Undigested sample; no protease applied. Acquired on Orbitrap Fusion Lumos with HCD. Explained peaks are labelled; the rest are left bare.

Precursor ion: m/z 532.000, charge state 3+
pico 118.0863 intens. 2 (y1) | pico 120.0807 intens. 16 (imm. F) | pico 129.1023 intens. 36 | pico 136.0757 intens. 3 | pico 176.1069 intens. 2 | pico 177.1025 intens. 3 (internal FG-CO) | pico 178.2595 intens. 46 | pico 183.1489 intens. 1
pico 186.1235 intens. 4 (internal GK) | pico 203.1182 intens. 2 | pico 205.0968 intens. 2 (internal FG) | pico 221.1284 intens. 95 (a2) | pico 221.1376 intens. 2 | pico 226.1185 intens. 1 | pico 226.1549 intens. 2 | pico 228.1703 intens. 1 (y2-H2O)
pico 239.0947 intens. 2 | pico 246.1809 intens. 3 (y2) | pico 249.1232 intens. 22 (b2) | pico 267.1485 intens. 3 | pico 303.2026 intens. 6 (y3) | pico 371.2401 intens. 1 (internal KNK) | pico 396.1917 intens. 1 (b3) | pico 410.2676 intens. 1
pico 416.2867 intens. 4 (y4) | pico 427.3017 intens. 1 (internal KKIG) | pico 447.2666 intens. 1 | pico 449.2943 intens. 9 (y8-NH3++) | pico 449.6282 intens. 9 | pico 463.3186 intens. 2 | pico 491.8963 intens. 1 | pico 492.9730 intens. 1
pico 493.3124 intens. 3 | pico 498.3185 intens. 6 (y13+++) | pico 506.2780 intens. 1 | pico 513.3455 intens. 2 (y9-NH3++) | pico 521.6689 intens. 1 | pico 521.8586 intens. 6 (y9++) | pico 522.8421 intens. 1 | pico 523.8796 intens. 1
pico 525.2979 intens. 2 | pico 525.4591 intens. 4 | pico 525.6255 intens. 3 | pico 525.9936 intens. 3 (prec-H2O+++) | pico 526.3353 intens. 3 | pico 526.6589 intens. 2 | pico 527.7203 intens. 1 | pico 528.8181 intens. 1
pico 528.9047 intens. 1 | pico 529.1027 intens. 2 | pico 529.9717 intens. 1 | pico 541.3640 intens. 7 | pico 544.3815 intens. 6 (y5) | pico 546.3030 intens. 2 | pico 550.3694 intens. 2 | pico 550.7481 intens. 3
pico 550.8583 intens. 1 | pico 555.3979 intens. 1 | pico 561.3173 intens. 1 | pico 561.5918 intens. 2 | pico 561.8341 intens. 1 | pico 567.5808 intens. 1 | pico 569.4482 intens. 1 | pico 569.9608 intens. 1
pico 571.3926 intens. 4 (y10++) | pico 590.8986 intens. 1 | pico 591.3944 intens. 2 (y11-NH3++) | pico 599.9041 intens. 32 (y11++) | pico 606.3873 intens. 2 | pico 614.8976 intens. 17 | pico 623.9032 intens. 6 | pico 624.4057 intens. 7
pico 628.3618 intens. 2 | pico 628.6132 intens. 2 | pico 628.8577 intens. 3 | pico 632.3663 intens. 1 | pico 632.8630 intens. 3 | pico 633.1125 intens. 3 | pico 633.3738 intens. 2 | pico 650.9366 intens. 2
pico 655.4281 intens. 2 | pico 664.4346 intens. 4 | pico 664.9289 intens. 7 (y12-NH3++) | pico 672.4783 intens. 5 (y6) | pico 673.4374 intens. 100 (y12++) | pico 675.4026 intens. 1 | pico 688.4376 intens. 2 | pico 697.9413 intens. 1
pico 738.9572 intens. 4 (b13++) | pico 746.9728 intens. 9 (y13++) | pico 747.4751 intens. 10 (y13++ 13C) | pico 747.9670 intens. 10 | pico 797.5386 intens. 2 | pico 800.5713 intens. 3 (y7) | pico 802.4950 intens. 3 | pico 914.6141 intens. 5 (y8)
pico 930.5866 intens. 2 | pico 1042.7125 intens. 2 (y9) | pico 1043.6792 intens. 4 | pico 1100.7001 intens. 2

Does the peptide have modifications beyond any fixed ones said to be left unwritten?
No, there is none to report.

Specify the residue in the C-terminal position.
Residue: valine (V).

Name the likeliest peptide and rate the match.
{"TFFGVKNKKKIGKV": "99%"}